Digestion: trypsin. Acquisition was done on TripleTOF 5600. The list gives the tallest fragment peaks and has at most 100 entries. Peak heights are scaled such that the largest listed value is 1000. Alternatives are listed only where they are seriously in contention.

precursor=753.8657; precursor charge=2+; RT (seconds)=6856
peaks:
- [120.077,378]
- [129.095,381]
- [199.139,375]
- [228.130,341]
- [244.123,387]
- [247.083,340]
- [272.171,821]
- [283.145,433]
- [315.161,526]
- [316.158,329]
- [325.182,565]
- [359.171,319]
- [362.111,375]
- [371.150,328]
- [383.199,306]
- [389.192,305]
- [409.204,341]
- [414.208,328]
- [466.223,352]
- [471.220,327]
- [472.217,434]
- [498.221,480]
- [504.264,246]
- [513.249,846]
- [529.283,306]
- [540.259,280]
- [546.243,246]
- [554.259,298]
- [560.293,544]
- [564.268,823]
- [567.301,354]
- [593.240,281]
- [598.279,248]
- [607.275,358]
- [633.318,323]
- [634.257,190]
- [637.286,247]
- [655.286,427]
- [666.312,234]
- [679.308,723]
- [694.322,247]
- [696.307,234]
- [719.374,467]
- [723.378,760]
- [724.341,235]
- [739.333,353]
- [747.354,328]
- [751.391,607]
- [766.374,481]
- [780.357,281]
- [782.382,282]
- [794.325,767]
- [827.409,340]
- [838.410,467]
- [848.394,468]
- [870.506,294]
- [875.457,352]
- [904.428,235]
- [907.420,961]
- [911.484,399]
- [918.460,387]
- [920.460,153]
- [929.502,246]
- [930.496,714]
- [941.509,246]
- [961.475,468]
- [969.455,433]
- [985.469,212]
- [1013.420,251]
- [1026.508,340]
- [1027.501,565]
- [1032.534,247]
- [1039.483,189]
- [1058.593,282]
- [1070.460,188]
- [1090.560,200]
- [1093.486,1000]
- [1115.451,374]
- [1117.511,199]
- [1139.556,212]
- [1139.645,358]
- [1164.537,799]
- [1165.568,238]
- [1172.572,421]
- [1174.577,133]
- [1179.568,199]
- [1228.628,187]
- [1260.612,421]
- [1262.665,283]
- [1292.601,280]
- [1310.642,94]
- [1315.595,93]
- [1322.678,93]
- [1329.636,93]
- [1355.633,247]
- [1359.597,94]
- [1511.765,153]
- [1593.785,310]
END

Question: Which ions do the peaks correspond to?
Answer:
- y2, 272.171
- y4, 564.268
- y5, 679.308
- y6, 794.325
- y7, 907.420
- y8, 1093.486
- y9, 1164.537
- y10, 1292.601
- y3-H2O, 383.199
- b3-H2O, 325.182
- b11-NH3, 1315.595

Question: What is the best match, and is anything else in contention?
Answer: ITQAWLDDYEPR [almost certain, 99%]